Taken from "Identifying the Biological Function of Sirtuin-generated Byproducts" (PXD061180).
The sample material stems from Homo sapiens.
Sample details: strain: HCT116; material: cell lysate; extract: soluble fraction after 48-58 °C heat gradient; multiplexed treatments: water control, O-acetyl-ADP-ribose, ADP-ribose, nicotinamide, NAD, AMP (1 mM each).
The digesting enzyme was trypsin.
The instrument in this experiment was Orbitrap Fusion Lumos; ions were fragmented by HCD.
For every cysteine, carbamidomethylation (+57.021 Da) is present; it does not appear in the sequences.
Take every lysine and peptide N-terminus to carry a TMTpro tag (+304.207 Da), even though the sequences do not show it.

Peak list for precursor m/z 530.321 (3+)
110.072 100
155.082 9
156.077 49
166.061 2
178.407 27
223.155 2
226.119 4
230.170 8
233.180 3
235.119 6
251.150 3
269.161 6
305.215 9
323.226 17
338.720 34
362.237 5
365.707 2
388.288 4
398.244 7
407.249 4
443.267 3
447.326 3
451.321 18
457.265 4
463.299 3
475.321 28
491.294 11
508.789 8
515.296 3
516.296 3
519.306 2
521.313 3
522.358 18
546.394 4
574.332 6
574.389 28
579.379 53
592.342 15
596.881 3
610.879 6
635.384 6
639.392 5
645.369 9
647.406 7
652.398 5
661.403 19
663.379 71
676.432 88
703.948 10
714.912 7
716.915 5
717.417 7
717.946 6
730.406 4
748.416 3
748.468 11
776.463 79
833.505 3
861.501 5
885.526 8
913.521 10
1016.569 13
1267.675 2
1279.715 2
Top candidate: WTALHPGAK
P(correct): 99%
Could also be: nothing close
Formula: C62[13C]14H119N15[15N]4O17 | Bonds covered: 8 of 8 | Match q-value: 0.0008 | Protein: UL16-binding protein 1 (ULBP1, Q9BZM6) | Location: 158-166
Annotated peaks:
mz,ion
110.07,H immonium
676.43,y4
776.46,b4
663.38,b3
579.38,y3
338.72,y4++
522.36,y2
451.32,y1
592.34,b2
491.29,b1
748.47,a4
913.52,b5
155.08,int. PG
645.37,b3-H2O
305.22,tag ion
885.53,a5
574.33,b2-H2O
635.38,a3
235.12,int. HP
407.25,y5++
226.12,int. PGA
457.27,b5++
251.15,int. LH
463.30,a1
223.16,int. LH-CO